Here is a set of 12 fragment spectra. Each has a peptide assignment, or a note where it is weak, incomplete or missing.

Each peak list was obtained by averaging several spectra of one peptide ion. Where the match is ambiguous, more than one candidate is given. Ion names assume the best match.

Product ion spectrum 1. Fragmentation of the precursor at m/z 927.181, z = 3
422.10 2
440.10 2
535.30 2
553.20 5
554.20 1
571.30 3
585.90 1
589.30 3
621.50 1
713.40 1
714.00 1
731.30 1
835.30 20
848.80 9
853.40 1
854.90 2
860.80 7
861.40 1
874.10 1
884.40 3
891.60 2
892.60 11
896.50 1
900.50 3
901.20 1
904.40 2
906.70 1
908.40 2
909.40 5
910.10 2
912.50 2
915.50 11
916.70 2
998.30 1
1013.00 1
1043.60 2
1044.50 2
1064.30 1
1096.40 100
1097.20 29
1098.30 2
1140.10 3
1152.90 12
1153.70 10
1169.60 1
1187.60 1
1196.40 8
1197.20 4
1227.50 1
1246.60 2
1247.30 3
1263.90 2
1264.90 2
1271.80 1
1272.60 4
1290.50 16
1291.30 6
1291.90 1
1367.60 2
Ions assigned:
mz,ion
1096.40,y20^2
1152.90,y21^2
1196.40,y22^2
1246.60,y23^2
1290.50,y24^2
860.80,y24^3
589.30,b6
571.30,b6-H2O
892.60,y25-H2O^3 or y25-NH3^3
Sequence: SISTSLPVLDLIDAIAPNAVRPEM[Oxidation]IK
Reliability: 90%
Formula: C123H211N31O39S | Calculated monoisotopic mass: 2778.5201 Da | Order not shown by the fragments: S1-I2, P7-K26

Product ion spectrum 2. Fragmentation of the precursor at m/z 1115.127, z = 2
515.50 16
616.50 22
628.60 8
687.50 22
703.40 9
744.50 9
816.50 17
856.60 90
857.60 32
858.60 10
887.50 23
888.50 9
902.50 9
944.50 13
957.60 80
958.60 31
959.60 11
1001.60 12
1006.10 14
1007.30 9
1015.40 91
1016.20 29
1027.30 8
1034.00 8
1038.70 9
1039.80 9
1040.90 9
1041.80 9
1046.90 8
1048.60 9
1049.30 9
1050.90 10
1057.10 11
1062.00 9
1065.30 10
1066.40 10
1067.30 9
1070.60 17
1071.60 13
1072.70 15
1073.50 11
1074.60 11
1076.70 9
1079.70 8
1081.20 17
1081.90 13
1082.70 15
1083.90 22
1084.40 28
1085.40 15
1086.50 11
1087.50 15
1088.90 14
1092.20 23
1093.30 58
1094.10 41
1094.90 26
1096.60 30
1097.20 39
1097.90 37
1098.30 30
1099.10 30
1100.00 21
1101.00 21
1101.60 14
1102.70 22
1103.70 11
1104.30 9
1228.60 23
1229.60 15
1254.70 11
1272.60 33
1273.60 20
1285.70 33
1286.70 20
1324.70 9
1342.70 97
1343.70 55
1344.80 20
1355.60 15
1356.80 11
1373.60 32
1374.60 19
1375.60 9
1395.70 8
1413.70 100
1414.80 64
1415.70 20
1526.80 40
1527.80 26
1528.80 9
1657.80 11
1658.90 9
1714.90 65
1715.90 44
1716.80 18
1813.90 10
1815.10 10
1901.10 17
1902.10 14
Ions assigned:
mz,ion
856.60,y7
957.60,y8
1070.60,y9
1228.60,y11
1285.70,y12
1342.70,y13
1413.70,y14
1526.80,y15
1657.80,y16
1714.90,y17
1813.90,y18
1901.10,y19
1015.40,y20^2
703.40,b7
816.50,b8
887.50,b9
944.50,b10
1001.60,b11
1102.70,b12
1272.60,b14
1373.60,b15
1324.70,y13-H2O
1395.70,y14-H2O
1254.70,b14-H2O
1355.60,b15-H2O
857.60,y7+i
888.50,b9+i
958.60,y8+i
1071.60,y9+i
1103.70,b12+i
1229.60,y11+i
1273.60,b14+i
1286.70,y12+i
1343.70,y13+i
1374.60,b15+i
1414.80,y14+i
1527.80,y15+i
1658.90,y16+i
1715.90,y17+i
1815.10,y18+i
1902.10,y19+i
Sequence: TVKSVGMIAGGTGITPMLQVIR
Reliability: 99%
Formula: C97H173N27O28S2 | Calculated monoisotopic mass: 2228.2385 Da | Order not shown by the fragments: T1-V2, P16-R22

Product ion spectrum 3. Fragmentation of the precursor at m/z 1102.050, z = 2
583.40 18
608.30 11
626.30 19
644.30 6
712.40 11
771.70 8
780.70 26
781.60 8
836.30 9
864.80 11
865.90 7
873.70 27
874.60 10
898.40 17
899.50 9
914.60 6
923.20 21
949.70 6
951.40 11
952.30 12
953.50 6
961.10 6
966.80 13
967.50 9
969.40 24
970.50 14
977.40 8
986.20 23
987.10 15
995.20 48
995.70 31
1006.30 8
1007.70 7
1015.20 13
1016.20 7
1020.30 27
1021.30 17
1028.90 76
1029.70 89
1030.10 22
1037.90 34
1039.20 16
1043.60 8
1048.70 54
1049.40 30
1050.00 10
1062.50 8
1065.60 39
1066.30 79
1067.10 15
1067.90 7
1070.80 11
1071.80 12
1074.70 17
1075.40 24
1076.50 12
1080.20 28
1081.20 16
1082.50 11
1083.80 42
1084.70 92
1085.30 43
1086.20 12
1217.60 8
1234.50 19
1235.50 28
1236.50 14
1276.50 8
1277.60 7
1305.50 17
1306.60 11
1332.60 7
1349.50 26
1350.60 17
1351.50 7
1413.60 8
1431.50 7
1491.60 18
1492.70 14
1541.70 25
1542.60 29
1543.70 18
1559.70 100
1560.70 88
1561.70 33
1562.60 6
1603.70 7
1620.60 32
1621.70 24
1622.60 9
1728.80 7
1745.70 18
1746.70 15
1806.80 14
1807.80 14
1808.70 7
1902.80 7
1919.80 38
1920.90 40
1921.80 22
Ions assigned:
mz,ion
712.40,y5
898.40,y6
969.40,y7
1235.50,y9
1349.50,y10
1559.70,y12
1745.70,y14
995.20,y17^2
644.30,b7
1234.50,b12
1305.50,b13
1491.60,b14
1620.60,b15
1806.80,b16
1919.80,b17
1028.90,b18^2
1332.60,y10-NH3
1541.70,y12-H2O
1542.60,y12-NH3
1728.80,y14-NH3
626.30,b7-H2O
836.30,b9-H2O
1603.70,b15-NH3
1902.80,b17-NH3
951.40,b10-NH3 or y7-H2O
899.50,y6+i
970.50,y7+i
1236.50,y9+i
1306.60,b13+i
1350.60,y10+i
1492.70,b14+i
1543.70,y12-NH3+i
1560.70,y12+i
1621.70,b15+i
1746.70,y14+i
1807.80,b16+i
1920.90,b17+i
Sequence: TLGSVGEPINHEAWEWLHK
Reliability: 99%
Formula: C101H147N27O29 | Calculated monoisotopic mass: 2202.0858 Da | Order not shown by the fragments: T1-L2, G3-V5, G6-E7, P8-I9, H11-E12

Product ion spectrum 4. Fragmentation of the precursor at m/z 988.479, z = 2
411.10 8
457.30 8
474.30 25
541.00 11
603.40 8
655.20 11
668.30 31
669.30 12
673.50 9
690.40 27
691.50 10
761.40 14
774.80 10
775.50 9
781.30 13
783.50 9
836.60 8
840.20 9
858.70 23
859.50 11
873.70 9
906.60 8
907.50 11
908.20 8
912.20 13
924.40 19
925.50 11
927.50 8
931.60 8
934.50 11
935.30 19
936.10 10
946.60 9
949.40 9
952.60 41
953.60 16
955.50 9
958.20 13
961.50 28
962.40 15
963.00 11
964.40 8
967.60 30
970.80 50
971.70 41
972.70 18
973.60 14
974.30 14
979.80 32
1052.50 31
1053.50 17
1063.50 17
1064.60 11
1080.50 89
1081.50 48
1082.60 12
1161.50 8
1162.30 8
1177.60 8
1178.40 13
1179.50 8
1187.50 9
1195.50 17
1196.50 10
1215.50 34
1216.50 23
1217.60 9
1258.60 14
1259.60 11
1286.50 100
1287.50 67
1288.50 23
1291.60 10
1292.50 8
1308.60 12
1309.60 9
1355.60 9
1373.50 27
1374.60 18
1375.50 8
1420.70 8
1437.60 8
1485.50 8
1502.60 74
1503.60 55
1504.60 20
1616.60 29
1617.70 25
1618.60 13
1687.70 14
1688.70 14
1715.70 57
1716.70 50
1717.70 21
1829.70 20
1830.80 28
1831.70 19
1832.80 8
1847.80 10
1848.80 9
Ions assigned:
mz,ion
474.30,y4
603.40,y5
690.40,y6
761.40,y7
924.40,y8
1080.50,y9
541.00,y9^2
1195.50,y10
1308.60,y11
1437.60,y12
783.50,y13^2
411.10,b3
668.30,b5
781.30,b6
1052.50,b8
1215.50,b9
1286.50,b10
1373.50,b11
1502.60,b12
1616.60,b13
1715.70,b14
1829.70,b15
1177.60,y10-H2O
1291.60,y11-NH3
1847.80,y15-NH3
1355.60,b11-H2O
1485.50,b12-NH3
979.80,precursor-H2O^2
669.30,b5+i
691.50,y6+i
925.50,y8+i
1053.50,b8+i
1081.50,y9+i
1196.50,y10+i
1216.50,b9+i
1287.50,b10+i
1292.50,y11-NH3+i
1309.60,y11+i
1374.60,b11+i
1503.60,b12+i
1617.70,b13+i
1716.70,b14+i
1830.80,b15+i
1848.80,y15-NH3+i
Sequence: Q[Gln->pyro-Glu]WLQEIDRYASENVNK
Reliability: 99%
Formula: C87H130N24O29 | Calculated monoisotopic mass: 1974.9436 Da | Order not shown by the fragments: Q1-L3

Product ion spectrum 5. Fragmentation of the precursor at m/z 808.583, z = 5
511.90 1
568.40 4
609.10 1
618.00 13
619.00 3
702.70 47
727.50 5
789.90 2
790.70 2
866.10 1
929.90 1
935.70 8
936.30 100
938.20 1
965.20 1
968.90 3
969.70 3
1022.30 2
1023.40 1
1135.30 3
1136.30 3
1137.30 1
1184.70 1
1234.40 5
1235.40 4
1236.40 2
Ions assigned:
mz,ion
935.70,y24^3
968.90,y25^3
1022.30,b9
1234.40,b11
618.00,b11^2
1023.40,b9+i
1235.40,b11+i
Sequence: YASIC[Carbamidomethyl]QQNGLVPIVEPEVLPDGDHDLEHC[Carbamidomethyl]QYVSEK
Reliability: 60%

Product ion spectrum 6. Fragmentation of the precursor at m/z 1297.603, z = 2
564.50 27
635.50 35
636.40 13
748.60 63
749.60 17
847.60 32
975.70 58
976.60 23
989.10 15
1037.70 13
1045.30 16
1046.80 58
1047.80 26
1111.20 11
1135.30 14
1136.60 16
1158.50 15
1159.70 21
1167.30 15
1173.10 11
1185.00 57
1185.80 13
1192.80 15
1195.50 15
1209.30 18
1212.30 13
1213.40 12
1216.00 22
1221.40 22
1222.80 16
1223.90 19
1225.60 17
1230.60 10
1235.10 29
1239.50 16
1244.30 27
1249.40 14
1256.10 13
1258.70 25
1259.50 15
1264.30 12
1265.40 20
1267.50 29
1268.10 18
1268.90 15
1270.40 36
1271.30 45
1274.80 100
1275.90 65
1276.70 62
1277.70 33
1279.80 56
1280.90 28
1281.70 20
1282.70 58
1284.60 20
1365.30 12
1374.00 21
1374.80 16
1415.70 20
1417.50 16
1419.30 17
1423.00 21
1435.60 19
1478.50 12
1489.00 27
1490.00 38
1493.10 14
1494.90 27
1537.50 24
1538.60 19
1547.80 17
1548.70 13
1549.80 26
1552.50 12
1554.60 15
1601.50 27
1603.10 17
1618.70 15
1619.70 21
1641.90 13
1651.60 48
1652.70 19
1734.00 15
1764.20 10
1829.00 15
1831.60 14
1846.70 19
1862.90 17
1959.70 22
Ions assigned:
mz,ion
564.50,y4
635.50,y5
748.60,y6
847.60,y7
975.70,y8
1046.80,y9
1159.70,y10
1274.80,y11
1374.00,y12
1489.00,y13
1221.40,b10
1435.60,b12
1619.70,b14
1846.70,b16
1417.50,b12-H2O
636.40,y5+i
749.60,y6+i
976.60,y8+i
1047.80,y9+i
1275.90,y11+i
1374.80,y12+i
Sequence: SEEEEEEDEDVDLAQVLAYLLR
Reliability: 90%
Formula: C110H172N26O46 | Calculated monoisotopic mass: 2593.1919 Da | Order not shown by the fragments: S1-E9, Y19-R22

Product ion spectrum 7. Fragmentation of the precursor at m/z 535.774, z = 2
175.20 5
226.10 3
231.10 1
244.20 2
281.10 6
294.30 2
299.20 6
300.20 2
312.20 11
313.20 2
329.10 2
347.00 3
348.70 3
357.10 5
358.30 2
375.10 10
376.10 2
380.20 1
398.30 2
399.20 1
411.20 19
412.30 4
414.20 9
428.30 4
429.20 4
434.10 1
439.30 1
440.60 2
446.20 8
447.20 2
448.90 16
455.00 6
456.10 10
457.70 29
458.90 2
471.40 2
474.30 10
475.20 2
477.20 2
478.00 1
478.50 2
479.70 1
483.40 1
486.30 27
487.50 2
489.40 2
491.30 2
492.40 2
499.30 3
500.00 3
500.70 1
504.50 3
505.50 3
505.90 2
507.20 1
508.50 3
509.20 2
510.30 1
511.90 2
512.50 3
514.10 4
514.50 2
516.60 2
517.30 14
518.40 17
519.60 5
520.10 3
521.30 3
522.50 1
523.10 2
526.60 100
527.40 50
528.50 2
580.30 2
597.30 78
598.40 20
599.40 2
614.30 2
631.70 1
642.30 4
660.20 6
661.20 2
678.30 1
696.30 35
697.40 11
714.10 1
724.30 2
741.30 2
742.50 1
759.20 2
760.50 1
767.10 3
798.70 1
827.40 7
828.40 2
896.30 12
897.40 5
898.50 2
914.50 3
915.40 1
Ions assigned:
mz,ion
175.20,y1
312.20,y2
411.20,y3
597.30,y5
696.30,y6
827.40,y7
414.20,y7^2
914.50,y8
457.70,y8^2
486.30,y9^2
244.20,b3
375.10,b4
474.30,b5
660.20,b7
759.20,b8
896.30,b9
509.20,y4-NH3
226.10,b3-H2O
357.10,b4-H2O
456.10,b5-H2O
642.30,b7-H2O
741.30,b8-H2O
517.30,a6
448.90,b9^2 or y8-H2O^2
526.60,precursor-H2O^2
358.30,b4-H2O+i
376.10,b4+i
412.30,y3+i
475.20,b5+i
598.40,y5+i
661.20,b7+i
697.40,y6+i
828.40,y7+i
915.40,y8+i
Sequence: VGSMVADVHR
Reliability: 99%
Formula: C44H75N15O14S | Calculated monoisotopic mass: 1069.5339 Da | Order not shown by the fragments: A6-D7

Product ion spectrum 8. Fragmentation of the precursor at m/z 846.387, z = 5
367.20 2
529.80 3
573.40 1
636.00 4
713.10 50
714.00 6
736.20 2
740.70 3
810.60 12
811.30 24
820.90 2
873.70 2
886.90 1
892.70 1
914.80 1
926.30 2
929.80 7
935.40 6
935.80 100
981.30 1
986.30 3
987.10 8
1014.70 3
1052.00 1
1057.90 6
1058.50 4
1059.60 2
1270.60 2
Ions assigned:
mz,ion
1058.50,y9
529.80,y9^2
636.00,y11^2
713.10,y13^2
873.70,b23^3
935.80,b25^3
987.10,b27^3
1059.60,y9+i
Sequence: RVDIDEFDENKFVDEHEEAAAASGEPGPDPC[Carbamidomethyl]EVDGLLR
Reliability: 60%

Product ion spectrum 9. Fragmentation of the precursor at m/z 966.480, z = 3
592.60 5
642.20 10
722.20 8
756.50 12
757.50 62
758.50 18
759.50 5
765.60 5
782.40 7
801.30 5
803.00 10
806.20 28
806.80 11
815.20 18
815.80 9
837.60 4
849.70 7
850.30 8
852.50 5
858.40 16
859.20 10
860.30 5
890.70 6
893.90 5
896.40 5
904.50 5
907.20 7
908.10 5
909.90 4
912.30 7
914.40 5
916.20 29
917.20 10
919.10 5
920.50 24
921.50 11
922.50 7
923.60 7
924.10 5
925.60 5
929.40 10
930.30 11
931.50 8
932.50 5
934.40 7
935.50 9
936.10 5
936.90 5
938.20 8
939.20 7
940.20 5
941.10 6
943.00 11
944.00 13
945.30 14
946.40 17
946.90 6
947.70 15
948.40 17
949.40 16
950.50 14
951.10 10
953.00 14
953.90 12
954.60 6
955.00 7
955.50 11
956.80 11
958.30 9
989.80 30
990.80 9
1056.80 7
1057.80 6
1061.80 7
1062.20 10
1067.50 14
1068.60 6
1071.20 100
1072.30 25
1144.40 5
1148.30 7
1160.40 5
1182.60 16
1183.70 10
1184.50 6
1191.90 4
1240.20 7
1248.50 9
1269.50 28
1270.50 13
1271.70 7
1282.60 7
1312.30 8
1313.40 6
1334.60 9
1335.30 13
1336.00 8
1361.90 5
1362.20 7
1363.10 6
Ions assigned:
mz,ion
757.50,y7
920.50,y8
1067.50,y9
1182.60,y10
1269.50,y11
1334.60,y23^2
1282.60,b11
815.20,b14^2
916.20,b16^2
989.80,b17^2
1071.20,b18^2
1248.50,b22^2
756.50,b13-H2O^2
1062.20,b18-H2O^2
858.40,b15^2 or y15^2
758.50,y7+i
921.50,y8+i
1068.60,y9+i
1270.50,y11+i
Sequence: TQPLEHHNLLVC[Carbamidomethyl]SVSDFYPGSIEVR
Reliability: 99%
Formula: C128H197N35O40S | Calculated monoisotopic mass: 2896.4178 Da | Order not shown by the fragments: T1-Q2, P3-V11, C12-V14, P19-I22, E23-R25

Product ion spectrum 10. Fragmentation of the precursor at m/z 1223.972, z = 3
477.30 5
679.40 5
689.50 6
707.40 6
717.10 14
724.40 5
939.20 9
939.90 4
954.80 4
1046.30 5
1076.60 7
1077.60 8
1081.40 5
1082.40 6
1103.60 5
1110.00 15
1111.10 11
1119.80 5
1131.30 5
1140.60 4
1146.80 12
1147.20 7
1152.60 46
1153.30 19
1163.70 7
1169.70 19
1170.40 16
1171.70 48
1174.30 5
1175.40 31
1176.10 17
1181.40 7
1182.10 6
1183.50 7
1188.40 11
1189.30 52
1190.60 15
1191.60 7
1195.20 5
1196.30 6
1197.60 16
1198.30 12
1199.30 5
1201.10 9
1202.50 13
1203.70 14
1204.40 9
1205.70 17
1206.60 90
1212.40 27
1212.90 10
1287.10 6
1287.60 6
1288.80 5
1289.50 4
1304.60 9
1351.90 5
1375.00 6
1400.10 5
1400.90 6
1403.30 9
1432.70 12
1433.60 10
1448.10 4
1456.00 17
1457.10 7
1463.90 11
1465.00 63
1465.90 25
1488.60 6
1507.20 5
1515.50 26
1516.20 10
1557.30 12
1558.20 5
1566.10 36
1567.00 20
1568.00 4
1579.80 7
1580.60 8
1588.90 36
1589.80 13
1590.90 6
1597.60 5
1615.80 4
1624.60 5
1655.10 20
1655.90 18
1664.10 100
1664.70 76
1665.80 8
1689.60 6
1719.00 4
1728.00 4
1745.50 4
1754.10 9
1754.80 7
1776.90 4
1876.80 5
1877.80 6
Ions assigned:
mz,ion
477.30,y4
679.40,y6
1076.60,y10
1304.60,y12
1432.70,y13
717.10,y13^2
1876.80,y18
939.20,y18^2
1046.30,y20^2
1131.30,y22^2
1195.20,y23^2
1287.10,y25^2
1351.90,y26^2
1465.00,y28^2
1515.50,y29^2
1566.10,y30^2
1664.10,y32^2
1728.00,y33^2
1152.60,y33^3
1579.80,b15
1119.80,b22^2
1597.60,b31^2
1171.70,y11-H2O
1655.10,y32-H2O^2
724.40,b7-H2O
1433.60,y13+i
1877.80,y18+i
Sequence: QSKPVTTPEEIAQVATISANGDKDIGNIISDAMKK
Reliability: 99%
Formula: C156H265N43O56S | Calculated monoisotopic mass: 3668.8931 Da | Order not shown by the fragments: Q1-S2, P4-V5, P8-E9, I11-A12, V14-A15, T16-I17, S18-D22, D24-I25, G26-I29, S30-D31, A32-K35

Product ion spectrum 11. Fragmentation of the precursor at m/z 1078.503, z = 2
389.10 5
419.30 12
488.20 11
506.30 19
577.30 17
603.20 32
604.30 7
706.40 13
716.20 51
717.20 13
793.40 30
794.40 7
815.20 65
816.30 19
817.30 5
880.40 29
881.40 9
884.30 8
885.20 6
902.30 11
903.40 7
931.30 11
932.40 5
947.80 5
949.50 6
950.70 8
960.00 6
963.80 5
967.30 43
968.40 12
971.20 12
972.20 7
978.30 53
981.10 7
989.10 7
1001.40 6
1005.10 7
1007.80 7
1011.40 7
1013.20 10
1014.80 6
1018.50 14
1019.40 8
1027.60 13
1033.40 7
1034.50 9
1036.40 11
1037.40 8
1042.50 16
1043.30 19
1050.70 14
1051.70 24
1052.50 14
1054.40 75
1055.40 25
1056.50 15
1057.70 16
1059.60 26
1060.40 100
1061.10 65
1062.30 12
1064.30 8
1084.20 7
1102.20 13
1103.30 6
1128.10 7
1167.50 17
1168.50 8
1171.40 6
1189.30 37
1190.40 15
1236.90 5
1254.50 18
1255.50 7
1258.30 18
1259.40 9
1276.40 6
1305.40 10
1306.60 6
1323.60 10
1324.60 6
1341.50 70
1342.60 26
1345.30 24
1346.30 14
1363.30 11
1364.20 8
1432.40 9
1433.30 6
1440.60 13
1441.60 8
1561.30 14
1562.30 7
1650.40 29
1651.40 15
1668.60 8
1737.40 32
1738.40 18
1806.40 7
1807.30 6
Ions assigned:
mz,ion
419.30,y4
506.30,y5
577.30,y6
706.40,y7
793.40,y8
880.40,y9
967.30,y10
1054.40,y11
1167.50,y12
1254.50,y13
1341.50,y14
1440.60,y15
1668.60,y17
389.10,b3
488.20,b4
603.20,b5
716.20,b6
815.20,b7
902.30,b8
1189.30,b11
1276.40,b12
1737.40,b17
949.50,y10-H2O
1036.40,y11-H2O
971.20,b9-H2O
1171.40,b11-H2O
604.30,b5+i
717.20,b6+i
794.40,y8+i
816.30,b7+i
881.40,y9+i
903.40,b8+i
968.40,y10+i
1055.40,y11+i
1168.50,y12+i
1190.40,b11+i
1255.50,y13+i
1342.60,y14+i
1441.60,y15+i
1738.40,b17+i
Sequence: Q[Gln->pyro-Glu]NYVDLVSSLSSSSEASSQGK
Reliability: 99%
Formula: C89H142N24O38 | Calculated monoisotopic mass: 2154.9917 Da | Order not shown by the fragments: Q1-Y3, S18-K21

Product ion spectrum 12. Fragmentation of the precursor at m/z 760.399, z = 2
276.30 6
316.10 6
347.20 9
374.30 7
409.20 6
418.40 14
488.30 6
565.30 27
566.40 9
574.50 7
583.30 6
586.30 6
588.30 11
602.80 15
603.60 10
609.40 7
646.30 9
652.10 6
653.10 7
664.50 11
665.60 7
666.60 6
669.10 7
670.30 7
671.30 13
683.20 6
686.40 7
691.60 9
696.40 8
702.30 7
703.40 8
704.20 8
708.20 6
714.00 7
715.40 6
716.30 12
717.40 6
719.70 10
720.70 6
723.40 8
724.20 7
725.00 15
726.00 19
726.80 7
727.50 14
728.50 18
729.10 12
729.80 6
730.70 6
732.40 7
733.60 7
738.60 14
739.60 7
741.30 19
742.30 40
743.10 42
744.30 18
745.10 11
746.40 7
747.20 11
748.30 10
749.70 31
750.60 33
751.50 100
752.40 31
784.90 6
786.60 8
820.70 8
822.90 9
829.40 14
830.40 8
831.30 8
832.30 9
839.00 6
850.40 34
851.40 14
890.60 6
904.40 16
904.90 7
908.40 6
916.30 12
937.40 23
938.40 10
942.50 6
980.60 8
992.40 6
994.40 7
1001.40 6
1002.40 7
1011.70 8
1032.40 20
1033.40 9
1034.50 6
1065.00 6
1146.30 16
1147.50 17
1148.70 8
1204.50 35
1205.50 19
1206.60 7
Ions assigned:
mz,ion
347.20,y3
418.40,y4
664.50,y6
850.40,y8
937.40,y9
1147.50,y11
1204.50,y12
602.80,y12^2
316.10,b2
583.30,b5
670.30,b6
646.30,y6-H2O
832.30,y8-H2O
652.10,b6-H2O
565.30,y5 or b5-H2O
851.40,y8+i
938.40,y9+i
1148.70,y11+i
1205.50,y12+i
Sequence: WEGPLSVSVFAATR
Reliability: 99%
Formula: C70H106N18O20 | Calculated monoisotopic mass: 1518.7831 Da | Order not shown by the fragments: W1-E2, P4-L5, V7-S8, V9-F10, A12-R14

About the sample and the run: Sample from Rattus norvegicus. Ions fragmented via CID. Expect fragment mass errors of up to 0.5 m/z.